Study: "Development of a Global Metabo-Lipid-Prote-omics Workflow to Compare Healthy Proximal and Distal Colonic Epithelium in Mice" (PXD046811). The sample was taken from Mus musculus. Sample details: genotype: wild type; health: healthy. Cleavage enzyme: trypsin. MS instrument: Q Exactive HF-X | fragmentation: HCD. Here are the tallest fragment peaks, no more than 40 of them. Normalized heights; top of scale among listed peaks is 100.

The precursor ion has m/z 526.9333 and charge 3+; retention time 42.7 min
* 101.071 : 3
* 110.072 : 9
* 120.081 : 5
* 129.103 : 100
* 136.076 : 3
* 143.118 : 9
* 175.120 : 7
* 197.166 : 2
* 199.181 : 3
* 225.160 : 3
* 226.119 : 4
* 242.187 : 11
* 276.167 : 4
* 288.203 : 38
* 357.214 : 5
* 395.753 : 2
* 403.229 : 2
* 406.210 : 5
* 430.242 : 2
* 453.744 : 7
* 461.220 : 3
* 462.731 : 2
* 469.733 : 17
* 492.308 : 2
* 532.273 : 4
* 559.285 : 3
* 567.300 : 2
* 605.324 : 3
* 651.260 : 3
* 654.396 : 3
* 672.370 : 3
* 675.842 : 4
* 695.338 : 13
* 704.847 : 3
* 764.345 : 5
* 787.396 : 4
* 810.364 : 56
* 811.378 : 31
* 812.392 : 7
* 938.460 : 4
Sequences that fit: {"GLNAENSSATFSRPK": "60%"}
Peak identities:
129.10: y1-H2O
143.12: a2
120.08: Imm-F
704.85: y13++
Likely interfering peptide: LKDYEDLR (2+, m/z 526.28): y1 175.12, b2 242.19, y2 288.20, b3 357.21, y3 403.23, y4 532.27, y5 695.34, b6 764.35, y6 810.36, y7 938.46